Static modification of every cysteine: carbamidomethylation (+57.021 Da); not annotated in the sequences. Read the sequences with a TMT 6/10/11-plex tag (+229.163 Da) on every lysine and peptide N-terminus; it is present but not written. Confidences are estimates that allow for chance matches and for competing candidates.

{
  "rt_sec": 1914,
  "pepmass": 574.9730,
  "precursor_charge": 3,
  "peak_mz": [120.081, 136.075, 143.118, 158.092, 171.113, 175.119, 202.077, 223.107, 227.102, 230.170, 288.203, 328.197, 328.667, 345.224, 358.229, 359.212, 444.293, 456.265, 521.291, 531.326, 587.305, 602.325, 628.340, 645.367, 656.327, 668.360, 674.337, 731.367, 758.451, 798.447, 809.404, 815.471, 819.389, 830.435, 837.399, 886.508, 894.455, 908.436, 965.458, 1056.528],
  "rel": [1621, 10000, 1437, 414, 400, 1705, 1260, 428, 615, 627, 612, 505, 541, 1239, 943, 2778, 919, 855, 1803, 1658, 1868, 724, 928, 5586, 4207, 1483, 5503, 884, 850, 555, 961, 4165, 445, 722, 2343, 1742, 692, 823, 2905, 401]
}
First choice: EPMSYAGINSVGLR
Est. probability: 0.99
Competing matches: -
Modifications: only the fixed ones | Formula: C72[13C]4H124N19[15N]O23S | Theoretical neutral mass: 1721.8973 Da | Cleavages seen: 13 of 13 | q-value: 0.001
Marked peaks: 136.075 Y immonium, 645.367 y6, 674.337 b4, 656.327 b4-H2O, 815.471 y8, 965.458 b7, 359.212 b1, 837.399 b5, 587.305 b3, 886.508 y9, 175.119 y1, 531.326 y5, 143.118 int(GI-CO), 345.224 y3, 809.404 a5, 628.340 y6-NH3, 444.293 y4, 456.265 b2, 758.451 y7, 908.436 b6, 230.170 whole tag, 288.203 y2, 798.447 y8-NH3, 328.197 y3-NH3, 819.389 b5-H2O, 158.092 y1-NH3, 171.113 int(GI)

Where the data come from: Taxon: Chryseobacterium sp. P567. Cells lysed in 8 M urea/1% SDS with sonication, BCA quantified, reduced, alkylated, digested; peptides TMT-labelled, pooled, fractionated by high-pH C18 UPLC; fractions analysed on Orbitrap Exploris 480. The sample: strain: WX1; material: cells; time: 24 h; medium: doxycycline degradation medium. Protease: trypsin. Recorded with HCD fragmentation (instrument: Orbitrap Exploris 480).